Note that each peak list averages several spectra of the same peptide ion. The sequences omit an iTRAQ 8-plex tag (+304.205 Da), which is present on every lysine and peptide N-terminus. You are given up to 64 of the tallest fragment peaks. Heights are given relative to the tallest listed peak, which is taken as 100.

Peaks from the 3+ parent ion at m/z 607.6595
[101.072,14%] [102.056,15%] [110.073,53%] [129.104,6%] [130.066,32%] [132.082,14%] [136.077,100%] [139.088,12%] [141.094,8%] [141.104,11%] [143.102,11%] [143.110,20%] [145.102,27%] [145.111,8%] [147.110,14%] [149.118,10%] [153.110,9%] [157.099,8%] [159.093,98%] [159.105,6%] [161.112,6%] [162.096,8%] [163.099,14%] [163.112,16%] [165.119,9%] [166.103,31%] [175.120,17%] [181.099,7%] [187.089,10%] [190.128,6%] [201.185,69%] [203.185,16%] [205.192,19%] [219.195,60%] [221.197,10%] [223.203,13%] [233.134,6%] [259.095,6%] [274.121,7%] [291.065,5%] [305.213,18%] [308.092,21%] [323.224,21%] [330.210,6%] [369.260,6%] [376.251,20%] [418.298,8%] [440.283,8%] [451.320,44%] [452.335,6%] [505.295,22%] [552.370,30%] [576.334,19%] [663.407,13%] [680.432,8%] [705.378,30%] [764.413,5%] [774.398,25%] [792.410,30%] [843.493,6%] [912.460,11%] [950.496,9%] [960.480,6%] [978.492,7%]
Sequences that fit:
* AEAESWYQTK - 0.99
Elemental formula: C68[13C]14H125N19[15N]2O25
Explained intensity: 44%
Backbone bonds with an ion: 9 of 9
Annotated peaks:
101.072: imm. Q
102.056: imm. E
136.077: imm. Y
159.093: imm. W
305.213: cleaved tag
376.251: b1
451.320: y1
505.295: b2
552.370: y2
576.334: b3
663.407: y3-NH3
680.432: y3
705.378: b4
764.413: a5
774.398: b5-H2O
792.410: b5
843.493: y4
950.496: a6
960.480: b6-H2O
978.492: b6

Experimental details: Material from Escherichia coli was analysed. Fragmented using HCD.